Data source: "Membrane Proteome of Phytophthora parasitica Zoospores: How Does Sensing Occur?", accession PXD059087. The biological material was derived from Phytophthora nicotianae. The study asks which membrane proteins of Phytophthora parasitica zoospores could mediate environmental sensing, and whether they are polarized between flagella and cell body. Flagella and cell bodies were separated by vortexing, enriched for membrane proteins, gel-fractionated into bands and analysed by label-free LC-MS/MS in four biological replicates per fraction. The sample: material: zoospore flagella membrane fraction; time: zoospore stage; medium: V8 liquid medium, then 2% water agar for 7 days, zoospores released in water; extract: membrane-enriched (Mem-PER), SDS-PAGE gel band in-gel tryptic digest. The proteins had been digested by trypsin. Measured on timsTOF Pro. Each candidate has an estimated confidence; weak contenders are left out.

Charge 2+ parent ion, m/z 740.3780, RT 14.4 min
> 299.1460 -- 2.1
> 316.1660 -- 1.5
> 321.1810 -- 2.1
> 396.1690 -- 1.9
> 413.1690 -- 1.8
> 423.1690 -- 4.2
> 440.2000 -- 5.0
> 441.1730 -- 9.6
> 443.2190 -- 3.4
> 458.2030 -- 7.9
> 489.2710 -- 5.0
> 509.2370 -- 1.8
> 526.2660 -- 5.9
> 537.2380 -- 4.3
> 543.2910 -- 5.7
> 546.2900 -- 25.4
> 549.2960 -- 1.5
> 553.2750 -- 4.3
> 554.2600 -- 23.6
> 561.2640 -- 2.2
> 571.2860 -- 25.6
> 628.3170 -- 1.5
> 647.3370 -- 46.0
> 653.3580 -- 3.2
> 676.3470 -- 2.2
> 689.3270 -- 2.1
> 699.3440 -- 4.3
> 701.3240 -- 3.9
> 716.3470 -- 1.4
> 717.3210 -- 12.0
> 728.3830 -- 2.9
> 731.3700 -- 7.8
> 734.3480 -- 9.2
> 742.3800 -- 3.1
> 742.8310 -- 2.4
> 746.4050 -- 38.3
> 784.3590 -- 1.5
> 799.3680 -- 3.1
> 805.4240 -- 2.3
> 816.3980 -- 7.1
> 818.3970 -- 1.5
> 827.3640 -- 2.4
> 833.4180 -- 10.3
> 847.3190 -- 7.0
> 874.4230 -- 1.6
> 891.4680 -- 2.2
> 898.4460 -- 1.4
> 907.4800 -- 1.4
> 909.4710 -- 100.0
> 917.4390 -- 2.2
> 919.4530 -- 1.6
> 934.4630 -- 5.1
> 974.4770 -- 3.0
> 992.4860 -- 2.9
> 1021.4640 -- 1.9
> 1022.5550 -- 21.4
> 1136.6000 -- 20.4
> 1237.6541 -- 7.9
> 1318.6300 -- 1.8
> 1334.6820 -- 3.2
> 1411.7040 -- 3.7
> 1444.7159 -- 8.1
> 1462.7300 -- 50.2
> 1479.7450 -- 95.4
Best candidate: AGNTNIYVTGPASSK
Estimated confidence: confident
Modifications: none
Elemental formula: C63H102N18O23
Error: +3.3 ppm
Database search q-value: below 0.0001
Precursor neutral mass: 1478.741 Da
Residues whose order the peaks leave open: A1-G2, P11-A12, S13-K15
Fragment matches:
  321.1810 y3
  441.1730 b5-NH3
  458.2030 b5
  489.2710 y5
  543.2910 a6
  546.2900 y6
  553.2750 b6-H2O
  554.2600 b6-NH3
  571.2860 b6
  647.3370 y7
  676.3470 y13^2
  716.3470 b7-H2O
  717.3210 b7-NH3
  731.3700 parent-H2O^2
  734.3480 b7
  746.4050 y8
  805.4240 a8
  816.3980 b8-NH3
  833.4180 b8
  891.4680 y9-H2O
  909.4710 y9
  917.4390 b9-NH3
  934.4630 b9
  1022.5550 y10
  1136.6000 y11
  1237.6541 y12
  1479.7450 parent